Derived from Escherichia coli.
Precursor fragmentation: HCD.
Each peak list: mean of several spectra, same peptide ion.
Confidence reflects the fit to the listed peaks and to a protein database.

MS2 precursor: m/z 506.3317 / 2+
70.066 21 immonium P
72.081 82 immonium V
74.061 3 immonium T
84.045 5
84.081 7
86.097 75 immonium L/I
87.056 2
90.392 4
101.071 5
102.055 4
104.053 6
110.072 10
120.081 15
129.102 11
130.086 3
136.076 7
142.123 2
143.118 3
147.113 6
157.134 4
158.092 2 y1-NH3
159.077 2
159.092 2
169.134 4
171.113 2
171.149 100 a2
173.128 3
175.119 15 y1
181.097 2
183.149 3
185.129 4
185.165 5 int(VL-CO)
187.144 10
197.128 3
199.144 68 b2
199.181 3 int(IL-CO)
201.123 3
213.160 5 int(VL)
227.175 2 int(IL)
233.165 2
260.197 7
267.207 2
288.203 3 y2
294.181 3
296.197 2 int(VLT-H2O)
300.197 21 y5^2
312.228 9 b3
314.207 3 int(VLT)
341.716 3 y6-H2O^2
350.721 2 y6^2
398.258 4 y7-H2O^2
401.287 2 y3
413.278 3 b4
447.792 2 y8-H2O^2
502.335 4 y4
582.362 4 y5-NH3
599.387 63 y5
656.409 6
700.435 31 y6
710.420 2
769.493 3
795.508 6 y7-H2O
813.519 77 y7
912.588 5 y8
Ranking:
  VVLTPTILR (confidence 0.99)
Mods: none; Molecular formula: C47H86N12O12; Bonds covered: 8 of 8; Source protein: Fructose-bisphosphate aldolase class 2 (fbaA, P0AB71); Location: 235-243; Stretches of unproven order: none